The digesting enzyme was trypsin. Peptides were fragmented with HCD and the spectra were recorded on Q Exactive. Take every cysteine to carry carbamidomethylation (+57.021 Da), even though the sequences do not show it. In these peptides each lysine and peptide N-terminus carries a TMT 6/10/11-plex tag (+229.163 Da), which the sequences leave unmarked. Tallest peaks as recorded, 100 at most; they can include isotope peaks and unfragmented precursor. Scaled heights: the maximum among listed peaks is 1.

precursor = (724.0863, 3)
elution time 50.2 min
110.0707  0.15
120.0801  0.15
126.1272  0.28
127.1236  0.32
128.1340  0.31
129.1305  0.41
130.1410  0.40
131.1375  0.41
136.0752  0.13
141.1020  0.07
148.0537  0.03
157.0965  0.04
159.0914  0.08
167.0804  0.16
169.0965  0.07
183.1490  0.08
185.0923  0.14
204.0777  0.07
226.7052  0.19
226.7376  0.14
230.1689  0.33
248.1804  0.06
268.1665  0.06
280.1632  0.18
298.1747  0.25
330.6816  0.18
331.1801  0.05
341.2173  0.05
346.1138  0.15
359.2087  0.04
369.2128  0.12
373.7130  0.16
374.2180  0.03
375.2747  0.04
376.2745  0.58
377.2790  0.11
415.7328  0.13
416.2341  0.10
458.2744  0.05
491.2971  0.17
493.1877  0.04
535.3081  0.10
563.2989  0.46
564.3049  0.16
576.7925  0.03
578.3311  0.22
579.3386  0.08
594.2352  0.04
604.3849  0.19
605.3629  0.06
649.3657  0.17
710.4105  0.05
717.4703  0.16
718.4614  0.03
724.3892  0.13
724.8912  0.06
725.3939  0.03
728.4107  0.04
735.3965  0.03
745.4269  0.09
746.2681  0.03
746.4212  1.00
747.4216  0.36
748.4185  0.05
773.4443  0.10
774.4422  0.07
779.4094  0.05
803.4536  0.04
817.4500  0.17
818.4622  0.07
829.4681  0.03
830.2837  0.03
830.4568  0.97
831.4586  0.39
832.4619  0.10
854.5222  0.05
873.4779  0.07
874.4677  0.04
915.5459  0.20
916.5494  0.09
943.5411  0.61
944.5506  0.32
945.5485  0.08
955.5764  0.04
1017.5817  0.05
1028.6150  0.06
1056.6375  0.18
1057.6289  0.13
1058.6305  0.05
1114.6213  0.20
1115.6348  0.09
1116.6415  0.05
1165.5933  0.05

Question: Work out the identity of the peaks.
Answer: 376.2745 (y1 +K), 491.2971 (y2 +D), 578.3311 (y3 +S), 649.3657 (y4 +A), 746.4212 (y5 +P), 373.7130 (y5^2+), 817.4500 (y6 +A), 1017.5817 (y8 +SL), 1114.6213 (y9 +P), 359.2087 (b1 +E), 563.2989 (b3 +GF), 773.4443 (b5 +PL), 830.4568 (b6 +G), 943.5411 (b7 +I), 1056.6375 (b8 +I), 728.4107 (y5-18), 605.3629 (y10-18^2+), 535.3081 (a3), 915.5459 (a7), 1028.6150 (a8), 141.1020 (int(AP-28)), 157.0965 (int(PS-28)), 167.0804 (int(PS-18)), 169.0965 (int(AP)), 185.0923 (int(PS)), 268.1665 (int(PLG)), 280.1632 (int(IPS-18)), 298.1747 (int(IPS)), 369.2128 (int(PSLA)), 120.0801 (Imm-F), 230.1689 (whole tag), 126.1272 (reporter ion), 127.1236 (reporter ion), 128.1340 (reporter ion), 129.1305 (reporter ion), 130.1410 (reporter ion), 131.1375 (reporter ion), 374.2180 (y5^2+ 13C), 377.2790 (y1 13C), 564.3049 (b3 13C), 579.3386 (y3 13C), 747.4216 (y5 13C), 748.4185 (y5 13C2), 774.4422 (b5 13C), 818.4622 (y6 13C), 831.4586 (b6 13C), 832.4619 (b6 13C2), 916.5494 (a7 13C), 944.5506 (b7 13C), 945.5485 (b7 13C2), 1057.6289 (b8 13C), 1058.6305 (b8 13C2), 1115.6348 (y9 13C), 1116.6415 (y9 13C2)

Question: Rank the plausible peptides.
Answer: {"EGFPLGIIPSLAPASDK": "near certain, 99%"}

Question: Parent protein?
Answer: Expressed protein (At2g44640, O80503), residues 56 to 72 (shared; other genes: 1).